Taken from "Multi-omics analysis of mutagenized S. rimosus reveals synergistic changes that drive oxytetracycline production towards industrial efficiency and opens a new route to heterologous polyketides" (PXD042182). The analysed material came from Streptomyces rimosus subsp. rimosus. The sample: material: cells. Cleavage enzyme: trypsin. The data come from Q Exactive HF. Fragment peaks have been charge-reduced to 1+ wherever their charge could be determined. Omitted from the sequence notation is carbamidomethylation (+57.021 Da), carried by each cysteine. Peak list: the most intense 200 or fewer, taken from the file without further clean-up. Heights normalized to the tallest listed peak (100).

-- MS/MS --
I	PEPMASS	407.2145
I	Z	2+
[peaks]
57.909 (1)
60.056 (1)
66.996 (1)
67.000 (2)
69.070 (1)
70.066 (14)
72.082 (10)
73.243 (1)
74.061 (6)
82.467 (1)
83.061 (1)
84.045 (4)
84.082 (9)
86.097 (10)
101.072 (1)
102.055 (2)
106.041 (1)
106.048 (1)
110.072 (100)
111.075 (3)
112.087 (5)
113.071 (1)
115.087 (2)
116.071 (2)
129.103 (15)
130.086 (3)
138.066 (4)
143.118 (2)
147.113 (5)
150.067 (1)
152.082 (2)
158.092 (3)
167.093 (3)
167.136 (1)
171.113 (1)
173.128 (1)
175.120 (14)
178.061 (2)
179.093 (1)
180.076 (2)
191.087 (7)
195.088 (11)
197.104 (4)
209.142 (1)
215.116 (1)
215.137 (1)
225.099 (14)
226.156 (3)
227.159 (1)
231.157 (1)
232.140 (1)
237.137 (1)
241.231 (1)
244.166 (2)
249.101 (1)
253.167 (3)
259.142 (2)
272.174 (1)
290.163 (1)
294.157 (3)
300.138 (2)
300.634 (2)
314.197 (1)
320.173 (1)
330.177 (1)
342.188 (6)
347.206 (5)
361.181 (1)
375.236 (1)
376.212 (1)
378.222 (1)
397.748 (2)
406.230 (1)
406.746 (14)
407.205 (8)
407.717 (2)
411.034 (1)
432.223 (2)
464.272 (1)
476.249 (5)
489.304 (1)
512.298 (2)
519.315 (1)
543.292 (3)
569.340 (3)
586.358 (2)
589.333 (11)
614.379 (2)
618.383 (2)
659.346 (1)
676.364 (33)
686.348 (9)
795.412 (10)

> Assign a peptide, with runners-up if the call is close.
1. HSLEATR - 0.98

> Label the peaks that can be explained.
110.072 H immonium, 676.364 y6, 175.120 y1, 225.099 b2, 589.333 y5, 86.097 L/I immonium, 74.061 T immonium, 347.206 y3, 112.087 R-NH3 immonium, 476.249 y4, 84.045 E-H2O immonium, 197.104 a2, 158.092 y1-NH3, 111.075 H immonium isotope, 259.142 y2-NH3, 102.055 E immonium, 330.177 y3-NH3, 320.173 b3-H2O

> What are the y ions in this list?
y1, y3, y4, y5 and y6.

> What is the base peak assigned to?
You are looking at H immonium at m/z 110.072, which corresponds to the immonium ion of histidine.

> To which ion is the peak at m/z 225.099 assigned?
For m/z 225.099, the assignment is b2: the first 2 residues (HS), charge 1+.

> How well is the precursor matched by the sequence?
The calculated m/z comes out at 407.2143, for an error of +0.5 ppm.